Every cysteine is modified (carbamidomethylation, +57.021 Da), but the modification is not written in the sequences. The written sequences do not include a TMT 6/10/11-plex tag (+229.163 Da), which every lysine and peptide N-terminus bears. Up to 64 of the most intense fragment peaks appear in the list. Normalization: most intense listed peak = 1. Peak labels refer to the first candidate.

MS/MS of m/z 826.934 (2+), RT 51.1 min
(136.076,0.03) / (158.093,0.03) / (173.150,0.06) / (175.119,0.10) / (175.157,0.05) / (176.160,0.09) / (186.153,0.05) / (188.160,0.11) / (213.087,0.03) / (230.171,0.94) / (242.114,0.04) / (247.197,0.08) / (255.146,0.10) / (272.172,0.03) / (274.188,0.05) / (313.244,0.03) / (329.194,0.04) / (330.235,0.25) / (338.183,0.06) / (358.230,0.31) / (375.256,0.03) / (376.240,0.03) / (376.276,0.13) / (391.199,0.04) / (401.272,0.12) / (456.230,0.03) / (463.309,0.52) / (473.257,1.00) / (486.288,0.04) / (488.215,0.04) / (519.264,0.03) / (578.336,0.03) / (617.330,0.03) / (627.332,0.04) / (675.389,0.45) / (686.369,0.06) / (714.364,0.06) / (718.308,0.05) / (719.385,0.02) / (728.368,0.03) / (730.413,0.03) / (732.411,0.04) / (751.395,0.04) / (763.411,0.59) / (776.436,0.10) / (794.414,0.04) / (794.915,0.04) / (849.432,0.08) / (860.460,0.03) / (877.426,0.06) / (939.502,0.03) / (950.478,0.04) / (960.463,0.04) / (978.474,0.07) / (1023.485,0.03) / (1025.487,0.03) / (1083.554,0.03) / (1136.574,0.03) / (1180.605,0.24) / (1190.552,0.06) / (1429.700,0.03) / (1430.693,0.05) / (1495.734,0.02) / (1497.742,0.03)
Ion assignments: 376.276 is y1 | 463.309 is y2 | 578.336 is y3 | 675.389 is y4 | 776.436 is y5 | 939.502 is y6 | 1083.554 is y8 | 1180.605 is y9 | 358.230 is b1 | 473.257 is b2 | 627.332 is b4 | 714.364 is b5 | 877.426 is b6 | 978.474 is b7 | 1190.552 is b9 | 456.230 is b2-NH3 | 960.463 is b7-H2O | 330.235 is a1 | 686.369 is a5 | 849.432 is a6 | 950.478 is a7 | 213.087 is int DP | 242.114 is int PGS | 136.076 is imm(Y) | 230.171 is intact tag
Best match: QDPGSYTPDSK (99%)
Matched intensity: 66%; Bonds covered: 10 of 10; Protein match: Membrane protein MLC1 (Mlc1, Q8VHK5); Position in protein: 29-39; Species: Mus musculus; Measured neutral mass: 1651.853 Da

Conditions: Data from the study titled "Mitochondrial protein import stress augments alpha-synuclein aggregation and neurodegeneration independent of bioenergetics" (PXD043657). This one is from Mus musculus. Mouse model of Parkinson disease expressing A53T alpha-synuclein was compared with the same model carrying a mild mitochondrial protein import clogger (Ant1 mutant). Detergent-insoluble fractions of spinal cord were analysed by TMT proteomics to find co-aggregating mitochondrial proteins. Experimental condition: material: spinal cord, Triton X-100 insoluble fraction; extract: 0.5% Triton X-100 insoluble fraction. enzyme=trypsin. Instrument: Orbitrap Fusion Lumos.